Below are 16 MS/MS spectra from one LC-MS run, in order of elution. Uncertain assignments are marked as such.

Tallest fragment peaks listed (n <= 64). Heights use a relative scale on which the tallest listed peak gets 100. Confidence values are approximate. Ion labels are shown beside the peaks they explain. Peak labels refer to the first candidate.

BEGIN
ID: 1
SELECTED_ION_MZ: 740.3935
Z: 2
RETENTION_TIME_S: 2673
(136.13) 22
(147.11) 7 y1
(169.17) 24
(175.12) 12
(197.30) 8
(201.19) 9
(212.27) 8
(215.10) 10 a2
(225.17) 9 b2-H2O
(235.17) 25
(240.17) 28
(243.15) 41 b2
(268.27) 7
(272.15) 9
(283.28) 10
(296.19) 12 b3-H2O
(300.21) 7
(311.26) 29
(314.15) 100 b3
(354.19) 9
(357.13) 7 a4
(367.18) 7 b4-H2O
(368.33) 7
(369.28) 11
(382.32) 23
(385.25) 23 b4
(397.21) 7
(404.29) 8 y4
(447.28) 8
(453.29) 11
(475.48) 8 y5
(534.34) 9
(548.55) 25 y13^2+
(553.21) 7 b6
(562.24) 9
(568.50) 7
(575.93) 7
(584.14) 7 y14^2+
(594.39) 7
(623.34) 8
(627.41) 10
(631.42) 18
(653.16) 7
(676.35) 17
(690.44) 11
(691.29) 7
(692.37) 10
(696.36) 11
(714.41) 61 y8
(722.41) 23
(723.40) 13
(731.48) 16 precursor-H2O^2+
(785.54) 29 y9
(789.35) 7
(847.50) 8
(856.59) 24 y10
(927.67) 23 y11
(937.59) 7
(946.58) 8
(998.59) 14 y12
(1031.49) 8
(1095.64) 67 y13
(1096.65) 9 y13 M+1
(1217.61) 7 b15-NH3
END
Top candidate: (+42.01)-AEAAPAAAAPAAATGVK [80%]

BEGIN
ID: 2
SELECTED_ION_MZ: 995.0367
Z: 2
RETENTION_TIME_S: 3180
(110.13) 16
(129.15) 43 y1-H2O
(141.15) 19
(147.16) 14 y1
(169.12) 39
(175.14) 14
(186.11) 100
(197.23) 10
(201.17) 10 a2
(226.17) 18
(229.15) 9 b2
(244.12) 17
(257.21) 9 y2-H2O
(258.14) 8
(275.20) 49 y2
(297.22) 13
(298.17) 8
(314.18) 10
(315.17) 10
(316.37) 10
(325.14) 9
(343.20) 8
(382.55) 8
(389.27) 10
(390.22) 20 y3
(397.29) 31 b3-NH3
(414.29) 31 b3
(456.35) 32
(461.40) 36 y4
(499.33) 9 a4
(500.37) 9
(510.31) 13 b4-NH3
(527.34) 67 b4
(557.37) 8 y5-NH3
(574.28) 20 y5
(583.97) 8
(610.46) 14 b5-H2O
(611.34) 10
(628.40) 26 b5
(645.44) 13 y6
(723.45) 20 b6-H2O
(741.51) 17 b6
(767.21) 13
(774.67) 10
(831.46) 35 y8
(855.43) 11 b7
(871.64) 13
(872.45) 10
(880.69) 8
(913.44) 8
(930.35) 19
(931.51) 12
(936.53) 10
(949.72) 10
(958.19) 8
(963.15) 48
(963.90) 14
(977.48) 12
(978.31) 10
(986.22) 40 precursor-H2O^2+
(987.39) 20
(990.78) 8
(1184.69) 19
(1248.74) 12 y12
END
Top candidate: VEK(+57.02)ITLNM(+15.99)GVGEAIADKK [70%]

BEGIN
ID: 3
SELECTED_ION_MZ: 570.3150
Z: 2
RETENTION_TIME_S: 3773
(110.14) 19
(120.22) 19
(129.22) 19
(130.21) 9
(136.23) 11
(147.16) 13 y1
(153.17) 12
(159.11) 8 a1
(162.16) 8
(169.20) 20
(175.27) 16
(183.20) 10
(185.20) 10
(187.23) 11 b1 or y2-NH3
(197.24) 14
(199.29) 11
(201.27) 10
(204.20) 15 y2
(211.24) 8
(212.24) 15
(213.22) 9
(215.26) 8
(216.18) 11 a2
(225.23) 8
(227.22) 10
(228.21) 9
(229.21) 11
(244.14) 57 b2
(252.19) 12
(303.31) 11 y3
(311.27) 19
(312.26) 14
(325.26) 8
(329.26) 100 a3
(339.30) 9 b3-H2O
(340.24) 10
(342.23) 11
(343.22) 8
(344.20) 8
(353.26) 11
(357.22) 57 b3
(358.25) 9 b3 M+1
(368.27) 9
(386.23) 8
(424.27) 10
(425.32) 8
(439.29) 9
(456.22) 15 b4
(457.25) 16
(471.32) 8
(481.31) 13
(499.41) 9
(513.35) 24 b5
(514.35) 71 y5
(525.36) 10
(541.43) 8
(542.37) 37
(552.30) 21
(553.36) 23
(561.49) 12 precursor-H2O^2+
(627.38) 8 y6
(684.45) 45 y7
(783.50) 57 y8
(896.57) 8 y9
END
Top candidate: (+26.02)-C(+57.02)GIVGLPNVGK [80%]

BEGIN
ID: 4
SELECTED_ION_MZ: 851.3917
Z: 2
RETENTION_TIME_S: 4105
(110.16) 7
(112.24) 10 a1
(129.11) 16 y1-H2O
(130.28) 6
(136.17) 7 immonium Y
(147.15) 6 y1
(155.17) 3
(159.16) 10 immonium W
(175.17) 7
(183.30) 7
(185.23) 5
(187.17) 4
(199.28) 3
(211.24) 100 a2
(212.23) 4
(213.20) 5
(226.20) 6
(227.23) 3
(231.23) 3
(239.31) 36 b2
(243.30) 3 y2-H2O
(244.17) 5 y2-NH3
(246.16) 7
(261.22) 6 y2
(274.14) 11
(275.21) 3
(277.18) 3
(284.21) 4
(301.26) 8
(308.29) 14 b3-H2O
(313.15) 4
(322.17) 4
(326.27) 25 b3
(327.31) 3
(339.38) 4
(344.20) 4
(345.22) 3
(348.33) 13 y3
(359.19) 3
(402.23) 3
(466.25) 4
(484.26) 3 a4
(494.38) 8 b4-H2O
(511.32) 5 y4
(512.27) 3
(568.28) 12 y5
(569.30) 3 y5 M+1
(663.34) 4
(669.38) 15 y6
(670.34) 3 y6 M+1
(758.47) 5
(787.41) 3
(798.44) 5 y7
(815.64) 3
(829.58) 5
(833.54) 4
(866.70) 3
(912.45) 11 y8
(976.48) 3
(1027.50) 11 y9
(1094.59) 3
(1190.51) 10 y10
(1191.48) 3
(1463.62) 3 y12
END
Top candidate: (+26.02)-LVSWYDNETGYSNK [85%]
PTMs: an acetaldehyde adduct on the N-terminus | Calculated monoisotopic mass: 1700.7682 Da

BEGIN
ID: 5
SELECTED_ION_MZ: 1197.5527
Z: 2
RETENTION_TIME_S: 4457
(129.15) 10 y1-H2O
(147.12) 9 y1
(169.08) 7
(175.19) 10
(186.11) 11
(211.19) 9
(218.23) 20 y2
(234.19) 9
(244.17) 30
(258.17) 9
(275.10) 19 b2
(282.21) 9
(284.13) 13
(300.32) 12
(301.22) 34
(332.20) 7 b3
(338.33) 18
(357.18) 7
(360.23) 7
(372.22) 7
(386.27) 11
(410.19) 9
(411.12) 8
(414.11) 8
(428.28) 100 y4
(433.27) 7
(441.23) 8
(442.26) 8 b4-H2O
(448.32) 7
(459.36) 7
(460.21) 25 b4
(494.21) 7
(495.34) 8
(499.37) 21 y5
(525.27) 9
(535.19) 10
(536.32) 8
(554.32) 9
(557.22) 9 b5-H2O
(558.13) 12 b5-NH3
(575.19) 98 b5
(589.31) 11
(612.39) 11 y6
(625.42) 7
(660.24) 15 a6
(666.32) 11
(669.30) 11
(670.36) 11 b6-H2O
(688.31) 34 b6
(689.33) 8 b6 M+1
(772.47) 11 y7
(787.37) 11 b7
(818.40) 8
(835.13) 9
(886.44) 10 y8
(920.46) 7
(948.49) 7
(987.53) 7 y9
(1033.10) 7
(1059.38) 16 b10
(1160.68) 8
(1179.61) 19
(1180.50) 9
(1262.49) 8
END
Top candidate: YE(-18.01)GQDIVSNASC(+57.02)TTNC(+57.02)LAPLAK [85%]
PTMs: dehydration on E2, carbamidomethylation on C12 and carbamidomethylation on C16 | Calculated monoisotopic mass: 2393.0991 Da

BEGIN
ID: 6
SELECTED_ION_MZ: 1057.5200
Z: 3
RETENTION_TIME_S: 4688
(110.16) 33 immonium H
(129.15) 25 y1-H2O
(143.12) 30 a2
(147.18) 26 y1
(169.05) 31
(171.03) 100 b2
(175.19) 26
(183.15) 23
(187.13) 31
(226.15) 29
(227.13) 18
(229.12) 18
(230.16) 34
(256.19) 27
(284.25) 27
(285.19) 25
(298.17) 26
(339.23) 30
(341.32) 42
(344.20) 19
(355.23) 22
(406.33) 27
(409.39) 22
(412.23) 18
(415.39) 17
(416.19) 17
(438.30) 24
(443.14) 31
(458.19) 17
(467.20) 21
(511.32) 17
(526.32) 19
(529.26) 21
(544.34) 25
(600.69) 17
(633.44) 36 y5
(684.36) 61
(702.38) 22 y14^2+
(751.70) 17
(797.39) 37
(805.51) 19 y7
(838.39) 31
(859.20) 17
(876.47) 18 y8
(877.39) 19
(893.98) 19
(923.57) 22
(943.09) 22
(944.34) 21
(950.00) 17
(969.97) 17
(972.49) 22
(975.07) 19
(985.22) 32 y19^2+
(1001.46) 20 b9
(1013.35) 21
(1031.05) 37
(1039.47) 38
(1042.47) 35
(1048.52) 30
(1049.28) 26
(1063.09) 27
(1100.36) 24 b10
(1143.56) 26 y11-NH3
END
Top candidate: AVMDDHTC(+57.02)AVVVEPIQGEGGVQAATPEFLK selected as M+2 [65%]

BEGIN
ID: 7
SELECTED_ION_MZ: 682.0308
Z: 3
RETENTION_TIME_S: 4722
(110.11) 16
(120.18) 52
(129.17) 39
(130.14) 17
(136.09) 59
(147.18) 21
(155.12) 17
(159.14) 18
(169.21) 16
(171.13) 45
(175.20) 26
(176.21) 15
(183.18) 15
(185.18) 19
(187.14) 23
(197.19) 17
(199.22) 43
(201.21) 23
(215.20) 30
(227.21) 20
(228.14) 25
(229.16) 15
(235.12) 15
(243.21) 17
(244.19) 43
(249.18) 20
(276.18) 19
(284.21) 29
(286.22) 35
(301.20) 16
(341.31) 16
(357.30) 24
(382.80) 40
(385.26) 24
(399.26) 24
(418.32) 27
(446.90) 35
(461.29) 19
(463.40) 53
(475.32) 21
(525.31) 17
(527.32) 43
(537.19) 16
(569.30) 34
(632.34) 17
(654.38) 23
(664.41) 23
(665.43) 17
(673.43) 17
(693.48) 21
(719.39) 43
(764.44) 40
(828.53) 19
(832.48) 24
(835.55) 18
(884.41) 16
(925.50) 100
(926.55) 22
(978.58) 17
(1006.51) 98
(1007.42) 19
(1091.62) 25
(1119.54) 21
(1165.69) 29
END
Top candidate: none found

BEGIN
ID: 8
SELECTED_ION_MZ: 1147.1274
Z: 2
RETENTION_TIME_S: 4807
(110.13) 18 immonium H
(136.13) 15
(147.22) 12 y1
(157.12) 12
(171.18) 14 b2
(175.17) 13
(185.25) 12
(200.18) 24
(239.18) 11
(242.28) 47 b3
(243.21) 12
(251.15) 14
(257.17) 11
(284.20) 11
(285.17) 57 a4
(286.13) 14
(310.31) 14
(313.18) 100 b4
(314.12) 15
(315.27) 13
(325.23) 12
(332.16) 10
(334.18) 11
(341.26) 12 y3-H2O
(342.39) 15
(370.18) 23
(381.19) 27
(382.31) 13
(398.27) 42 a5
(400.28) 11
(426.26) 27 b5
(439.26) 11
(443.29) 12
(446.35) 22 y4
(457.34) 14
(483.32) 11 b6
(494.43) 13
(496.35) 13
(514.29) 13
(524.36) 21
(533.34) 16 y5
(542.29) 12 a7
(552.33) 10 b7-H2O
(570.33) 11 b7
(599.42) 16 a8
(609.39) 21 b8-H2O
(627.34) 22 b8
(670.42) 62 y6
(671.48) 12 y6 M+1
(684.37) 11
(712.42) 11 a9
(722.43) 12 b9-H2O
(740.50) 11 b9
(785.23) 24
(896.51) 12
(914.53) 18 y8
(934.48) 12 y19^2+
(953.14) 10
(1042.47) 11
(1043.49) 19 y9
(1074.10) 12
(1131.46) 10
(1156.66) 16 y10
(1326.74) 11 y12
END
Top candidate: IGAAIGSGIGGLGLIEEN(+0.98)HSSLVK [98%]
PTMs: deamidation on N18 | Calculated monoisotopic mass: 2292.2325 Da

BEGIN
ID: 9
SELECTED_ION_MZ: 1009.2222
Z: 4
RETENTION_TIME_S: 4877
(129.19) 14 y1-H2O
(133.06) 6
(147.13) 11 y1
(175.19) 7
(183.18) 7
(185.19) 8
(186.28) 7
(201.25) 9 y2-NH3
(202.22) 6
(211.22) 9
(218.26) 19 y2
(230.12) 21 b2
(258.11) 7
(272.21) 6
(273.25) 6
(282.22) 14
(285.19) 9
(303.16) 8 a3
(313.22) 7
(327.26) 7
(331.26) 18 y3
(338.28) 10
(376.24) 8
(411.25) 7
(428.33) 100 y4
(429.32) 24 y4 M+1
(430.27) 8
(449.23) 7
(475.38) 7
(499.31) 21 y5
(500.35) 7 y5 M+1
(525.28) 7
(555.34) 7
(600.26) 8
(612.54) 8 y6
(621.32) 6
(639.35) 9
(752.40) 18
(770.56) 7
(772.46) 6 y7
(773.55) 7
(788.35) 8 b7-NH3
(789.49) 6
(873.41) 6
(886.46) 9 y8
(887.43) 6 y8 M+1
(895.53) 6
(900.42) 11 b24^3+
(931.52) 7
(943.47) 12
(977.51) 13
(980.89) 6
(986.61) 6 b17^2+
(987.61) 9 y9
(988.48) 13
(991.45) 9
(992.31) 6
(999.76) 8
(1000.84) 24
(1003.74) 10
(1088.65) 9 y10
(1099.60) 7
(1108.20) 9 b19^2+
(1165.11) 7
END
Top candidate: DNTPMFVK(+57.02)GANFDKYEGQDIVSNASC(+57.02)TTNC(+57.02)LAPLAK [20%]; alternatively DNTPMFVKGANFDK(+57.02)YEGQDIVSNASC(+57.02)TTNC(+57.02)LAPLAK [15%]
These differ only in where the modification sits.

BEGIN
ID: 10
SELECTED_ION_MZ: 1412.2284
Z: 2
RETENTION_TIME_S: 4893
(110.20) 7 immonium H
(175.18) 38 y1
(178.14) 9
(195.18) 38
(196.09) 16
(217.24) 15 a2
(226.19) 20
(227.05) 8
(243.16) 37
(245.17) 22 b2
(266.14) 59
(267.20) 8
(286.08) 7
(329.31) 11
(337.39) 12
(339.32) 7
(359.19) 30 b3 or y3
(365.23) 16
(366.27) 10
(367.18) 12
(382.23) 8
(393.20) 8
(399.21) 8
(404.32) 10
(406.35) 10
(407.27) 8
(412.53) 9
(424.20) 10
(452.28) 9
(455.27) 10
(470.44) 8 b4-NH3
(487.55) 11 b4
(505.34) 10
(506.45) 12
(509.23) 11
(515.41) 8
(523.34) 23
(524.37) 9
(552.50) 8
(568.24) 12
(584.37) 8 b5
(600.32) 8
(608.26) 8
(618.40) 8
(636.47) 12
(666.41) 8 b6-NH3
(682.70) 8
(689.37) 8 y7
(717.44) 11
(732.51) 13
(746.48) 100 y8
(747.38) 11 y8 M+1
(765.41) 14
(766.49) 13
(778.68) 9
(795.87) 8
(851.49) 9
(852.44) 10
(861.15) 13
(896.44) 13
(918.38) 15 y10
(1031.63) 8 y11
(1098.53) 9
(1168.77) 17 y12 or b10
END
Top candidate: MLNKPVEELNIITC(+57.02)HLGN(+0.98)GGSVSAIR [40%]

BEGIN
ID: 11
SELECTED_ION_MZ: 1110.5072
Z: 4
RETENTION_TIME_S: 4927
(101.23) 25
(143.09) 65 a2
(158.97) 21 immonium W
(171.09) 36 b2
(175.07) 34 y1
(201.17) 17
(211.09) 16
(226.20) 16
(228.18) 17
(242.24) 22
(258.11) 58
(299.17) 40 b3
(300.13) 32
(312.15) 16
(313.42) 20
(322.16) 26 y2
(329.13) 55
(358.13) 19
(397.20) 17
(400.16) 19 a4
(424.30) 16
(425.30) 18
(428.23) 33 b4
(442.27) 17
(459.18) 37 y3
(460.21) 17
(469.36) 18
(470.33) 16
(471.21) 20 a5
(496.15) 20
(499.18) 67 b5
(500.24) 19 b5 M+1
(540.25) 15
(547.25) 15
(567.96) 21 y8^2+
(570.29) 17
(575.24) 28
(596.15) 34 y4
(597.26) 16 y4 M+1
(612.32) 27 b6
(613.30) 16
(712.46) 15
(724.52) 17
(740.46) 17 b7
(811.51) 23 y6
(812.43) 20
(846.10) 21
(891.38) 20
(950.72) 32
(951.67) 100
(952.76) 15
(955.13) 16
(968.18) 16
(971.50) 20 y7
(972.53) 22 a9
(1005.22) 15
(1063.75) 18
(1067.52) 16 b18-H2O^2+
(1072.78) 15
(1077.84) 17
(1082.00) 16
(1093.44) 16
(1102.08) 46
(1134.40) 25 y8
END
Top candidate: AVQEALQPYAHVHDFVWC(+57.02)QEEPLNQGAWYC(+57.02)SQHHFR selected as M+1 [90%]
PTMs: carbamidomethylation on C18 and carbamidomethylation on C30 | Calculated monoisotopic mass: 4437.0021 Da

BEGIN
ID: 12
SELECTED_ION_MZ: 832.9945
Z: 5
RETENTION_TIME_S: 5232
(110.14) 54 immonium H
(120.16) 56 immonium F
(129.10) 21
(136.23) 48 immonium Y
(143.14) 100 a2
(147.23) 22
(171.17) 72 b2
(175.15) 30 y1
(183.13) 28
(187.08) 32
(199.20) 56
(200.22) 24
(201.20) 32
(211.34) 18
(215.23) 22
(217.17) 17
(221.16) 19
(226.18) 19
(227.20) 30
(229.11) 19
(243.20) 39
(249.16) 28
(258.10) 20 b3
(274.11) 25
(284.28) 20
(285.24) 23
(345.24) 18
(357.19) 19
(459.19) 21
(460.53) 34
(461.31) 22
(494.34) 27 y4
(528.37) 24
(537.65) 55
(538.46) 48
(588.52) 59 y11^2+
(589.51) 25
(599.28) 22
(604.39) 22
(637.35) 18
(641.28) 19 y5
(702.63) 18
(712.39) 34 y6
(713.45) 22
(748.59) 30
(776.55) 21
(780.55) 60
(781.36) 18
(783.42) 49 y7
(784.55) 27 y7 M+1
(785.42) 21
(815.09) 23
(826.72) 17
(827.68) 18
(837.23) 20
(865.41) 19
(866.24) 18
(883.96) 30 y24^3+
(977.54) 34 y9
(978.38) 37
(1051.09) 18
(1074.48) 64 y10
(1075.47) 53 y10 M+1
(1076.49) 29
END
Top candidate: VASGEAGGITQHIGAYHVETDN(+0.98)GMITFLDTPGHAAFTSMR [35%]

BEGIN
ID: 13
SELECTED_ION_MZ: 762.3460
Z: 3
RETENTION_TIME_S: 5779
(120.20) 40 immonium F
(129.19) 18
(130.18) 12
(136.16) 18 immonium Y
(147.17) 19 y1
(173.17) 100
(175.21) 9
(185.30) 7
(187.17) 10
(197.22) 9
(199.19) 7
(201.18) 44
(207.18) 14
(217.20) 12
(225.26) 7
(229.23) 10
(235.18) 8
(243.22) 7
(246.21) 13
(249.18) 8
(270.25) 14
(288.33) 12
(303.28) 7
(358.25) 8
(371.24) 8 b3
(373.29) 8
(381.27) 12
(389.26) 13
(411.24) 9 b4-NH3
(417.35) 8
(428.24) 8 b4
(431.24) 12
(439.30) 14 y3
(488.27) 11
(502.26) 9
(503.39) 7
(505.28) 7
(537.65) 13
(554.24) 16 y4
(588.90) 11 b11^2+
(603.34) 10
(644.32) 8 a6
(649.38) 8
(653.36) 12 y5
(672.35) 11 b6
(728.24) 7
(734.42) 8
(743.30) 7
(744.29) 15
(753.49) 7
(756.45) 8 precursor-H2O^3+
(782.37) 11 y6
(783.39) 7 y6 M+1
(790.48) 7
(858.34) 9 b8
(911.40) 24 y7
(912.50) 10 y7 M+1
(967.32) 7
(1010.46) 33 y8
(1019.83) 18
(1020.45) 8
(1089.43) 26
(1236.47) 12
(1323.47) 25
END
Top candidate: (+42.01)-VNDGPFADFNGVVEEVDYEK [75%]

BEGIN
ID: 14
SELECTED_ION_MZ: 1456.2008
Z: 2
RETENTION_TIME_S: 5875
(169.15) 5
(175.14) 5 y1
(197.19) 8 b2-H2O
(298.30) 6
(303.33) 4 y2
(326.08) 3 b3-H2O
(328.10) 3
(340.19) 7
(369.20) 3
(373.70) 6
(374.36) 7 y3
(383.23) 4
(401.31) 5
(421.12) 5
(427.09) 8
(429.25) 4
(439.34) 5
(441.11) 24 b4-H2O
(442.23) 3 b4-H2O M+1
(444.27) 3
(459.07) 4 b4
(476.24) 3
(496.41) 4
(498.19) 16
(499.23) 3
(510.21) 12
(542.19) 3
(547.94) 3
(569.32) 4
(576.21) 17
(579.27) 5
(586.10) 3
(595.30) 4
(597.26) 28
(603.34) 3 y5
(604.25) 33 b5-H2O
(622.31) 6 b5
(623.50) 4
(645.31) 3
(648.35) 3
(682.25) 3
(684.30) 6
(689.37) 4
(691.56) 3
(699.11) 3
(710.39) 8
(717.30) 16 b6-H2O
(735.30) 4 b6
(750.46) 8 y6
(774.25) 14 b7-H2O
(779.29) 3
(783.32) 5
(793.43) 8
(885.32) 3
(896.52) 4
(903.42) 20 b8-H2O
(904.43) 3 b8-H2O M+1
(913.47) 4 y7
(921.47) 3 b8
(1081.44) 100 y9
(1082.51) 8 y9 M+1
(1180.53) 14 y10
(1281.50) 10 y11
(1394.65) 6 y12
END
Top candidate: (+42.01)-TAEDYLGEPVTEAVITVPAYFNDAQR [75%]

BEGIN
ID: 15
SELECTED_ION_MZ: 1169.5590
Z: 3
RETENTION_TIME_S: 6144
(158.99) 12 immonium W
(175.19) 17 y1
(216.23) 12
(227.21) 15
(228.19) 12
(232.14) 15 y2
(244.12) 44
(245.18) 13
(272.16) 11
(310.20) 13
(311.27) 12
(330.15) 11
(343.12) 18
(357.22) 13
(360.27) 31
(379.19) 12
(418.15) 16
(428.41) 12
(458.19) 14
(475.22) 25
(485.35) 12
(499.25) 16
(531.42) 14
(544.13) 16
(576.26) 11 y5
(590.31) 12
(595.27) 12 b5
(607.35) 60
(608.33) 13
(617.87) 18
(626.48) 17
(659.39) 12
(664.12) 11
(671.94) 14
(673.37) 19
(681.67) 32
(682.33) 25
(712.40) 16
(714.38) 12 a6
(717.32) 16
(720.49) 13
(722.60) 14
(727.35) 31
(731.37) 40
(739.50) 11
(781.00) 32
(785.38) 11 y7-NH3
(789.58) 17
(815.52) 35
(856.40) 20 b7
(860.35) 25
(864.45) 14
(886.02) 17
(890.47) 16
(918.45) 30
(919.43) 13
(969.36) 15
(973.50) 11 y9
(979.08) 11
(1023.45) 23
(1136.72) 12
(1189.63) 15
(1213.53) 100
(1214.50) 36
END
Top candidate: GFFGWFNNMFEKSTHHYTDSVGNILRSTGR selected as M+1 [25%]

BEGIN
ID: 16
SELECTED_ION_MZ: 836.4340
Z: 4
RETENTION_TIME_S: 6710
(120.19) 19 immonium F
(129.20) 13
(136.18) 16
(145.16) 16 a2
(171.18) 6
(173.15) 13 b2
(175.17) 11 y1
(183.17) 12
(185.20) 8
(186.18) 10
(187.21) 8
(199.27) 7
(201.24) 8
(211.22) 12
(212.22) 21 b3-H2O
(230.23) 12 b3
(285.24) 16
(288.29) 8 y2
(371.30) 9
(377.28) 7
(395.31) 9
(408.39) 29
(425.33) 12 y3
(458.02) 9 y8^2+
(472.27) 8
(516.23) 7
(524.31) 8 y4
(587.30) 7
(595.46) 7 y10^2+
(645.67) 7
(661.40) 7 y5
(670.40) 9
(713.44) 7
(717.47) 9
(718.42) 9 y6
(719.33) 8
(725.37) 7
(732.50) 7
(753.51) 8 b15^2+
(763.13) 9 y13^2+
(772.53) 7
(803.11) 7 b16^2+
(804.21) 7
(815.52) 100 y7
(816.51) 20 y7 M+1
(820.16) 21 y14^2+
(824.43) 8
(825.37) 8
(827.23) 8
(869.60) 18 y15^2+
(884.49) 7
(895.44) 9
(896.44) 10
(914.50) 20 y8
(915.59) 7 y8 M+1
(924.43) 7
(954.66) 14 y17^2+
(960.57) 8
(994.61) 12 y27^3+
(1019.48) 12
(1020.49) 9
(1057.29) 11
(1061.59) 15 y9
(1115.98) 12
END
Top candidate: ATGMTDSDFGKPIIAVVNSFTQFVPGHVHLR selected as M+1 [65%]; alternatively ATGM(+15.99)TDADFGKPIIAVVNSFTQFVPGHVHLR selected as M+1 [30%]
More than one peptide fits the precursor and some of the fragments.

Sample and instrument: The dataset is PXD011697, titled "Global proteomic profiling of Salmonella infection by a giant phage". The sample derives from Salmonella phage SPN3US. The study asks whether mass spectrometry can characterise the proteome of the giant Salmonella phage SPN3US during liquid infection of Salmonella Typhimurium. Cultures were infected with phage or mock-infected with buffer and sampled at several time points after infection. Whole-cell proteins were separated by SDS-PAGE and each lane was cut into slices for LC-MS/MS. Experimental condition: material: cells; medium: M9CA medium with glucose. Digestion of the proteins employed trypsin. Instrument = Orbitrap Fusion Lumos. The fragment scans are low resolution (about ±0.5 m/z).